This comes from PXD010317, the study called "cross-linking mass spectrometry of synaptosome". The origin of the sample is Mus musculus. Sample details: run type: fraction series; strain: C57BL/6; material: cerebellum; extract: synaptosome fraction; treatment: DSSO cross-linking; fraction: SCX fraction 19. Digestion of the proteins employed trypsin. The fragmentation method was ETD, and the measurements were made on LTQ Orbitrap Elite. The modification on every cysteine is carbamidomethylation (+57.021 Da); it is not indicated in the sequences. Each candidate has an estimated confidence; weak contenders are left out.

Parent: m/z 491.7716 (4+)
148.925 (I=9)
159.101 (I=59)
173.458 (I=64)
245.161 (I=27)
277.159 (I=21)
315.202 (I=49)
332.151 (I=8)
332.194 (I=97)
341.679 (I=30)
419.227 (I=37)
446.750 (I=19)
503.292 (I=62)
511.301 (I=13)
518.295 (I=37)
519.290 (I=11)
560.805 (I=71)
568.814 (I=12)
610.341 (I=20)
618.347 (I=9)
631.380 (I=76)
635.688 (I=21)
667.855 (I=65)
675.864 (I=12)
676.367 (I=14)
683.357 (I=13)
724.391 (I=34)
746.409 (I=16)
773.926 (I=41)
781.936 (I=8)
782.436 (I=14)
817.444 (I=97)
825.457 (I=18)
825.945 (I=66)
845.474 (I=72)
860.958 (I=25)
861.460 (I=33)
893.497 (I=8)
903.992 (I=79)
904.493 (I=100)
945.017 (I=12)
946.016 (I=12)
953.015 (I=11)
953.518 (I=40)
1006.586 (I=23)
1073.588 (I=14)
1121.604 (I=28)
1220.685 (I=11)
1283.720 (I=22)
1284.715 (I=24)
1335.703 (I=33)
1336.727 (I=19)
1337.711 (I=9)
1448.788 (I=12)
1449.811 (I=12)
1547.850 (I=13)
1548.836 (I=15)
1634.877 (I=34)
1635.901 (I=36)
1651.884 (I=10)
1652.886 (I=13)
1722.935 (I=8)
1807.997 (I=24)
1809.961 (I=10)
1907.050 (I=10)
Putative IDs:
1) QVSSVIDVDLLPETHRR (prob. 99%)
Modified residues: none | Molecular formula: C84H142N26O28 | Calculated monoisotopic mass: 1963.0487 Da | Precursor error: +4.4 ppm | Bond coverage: 13 of 16 | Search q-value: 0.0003 | Protein's organism: Mus musculus | Stretches of unproven order: Q1-V2, L11-P12, T14-H15
Labelled peaks:
148.925 (I=9) (?)
159.101 (I=59) (z1)
173.458 (I=64) (?)
245.161 (I=27) (c2)
277.159 (I=21) (z4++)
315.202 (I=49) (z2)
332.151 (I=8) (?)
332.194 (I=97) (c3)
341.679 (I=30) (z5++)
419.227 (I=37) (c4)
446.750 (I=19) (z7++)
503.292 (I=62) (z8++)
511.301 (I=13) (?)
518.295 (I=37) (c5)
519.290 (I=11) (?)
560.805 (I=71) (z9++)
568.814 (I=12) (?)
610.341 (I=20) (z10++)
618.347 (I=9) (?)
631.380 (I=76) (c6)
635.688 (I=21) (?)
667.855 (I=65) (z11++)
675.864 (I=12) (?)
676.367 (I=14) (?)
683.357 (I=13) (z5+H)
724.391 (I=34) (z12++)
746.409 (I=16) (c7)
773.926 (I=41) (z13++)
781.936 (I=8) (?)
782.436 (I=14) (?)
817.444 (I=97) (z14++)
825.457 (I=18) (?)
825.945 (I=66) (c15++)
845.474 (I=72) (c8)
860.958 (I=25) (z15++)
861.460 (I=33) (z15++ isotope)
893.497 (I=8) (z7+H)
903.992 (I=79) (c16++)
904.493 (I=100) (c16++ isotope)
945.017 (I=12) (?)
946.016 (I=12) (?)
953.015 (I=11) (?)
953.518 (I=40) (?)
1006.586 (I=23) (z8+H)
1073.588 (I=14) (c10)
1121.604 (I=28) (z9+H)
1220.685 (I=11) (z10+H)
1283.720 (I=22) (c12)
1284.715 (I=24) (c12 isotope)
1335.703 (I=33) (z11+H)
1336.727 (I=19) (?)
1337.711 (I=9) (?)
1448.788 (I=12) (z12+H)
1449.811 (I=12) (?)
1547.850 (I=13) (z13+H)
1548.836 (I=15) (?)
1634.877 (I=34) (?)
1635.901 (I=36) (?)
1651.884 (I=10) (?)
1652.886 (I=13) (?)
1722.935 (I=8) (?)
1807.997 (I=24) (?)
1809.961 (I=10) (?)
1907.050 (I=10) (?)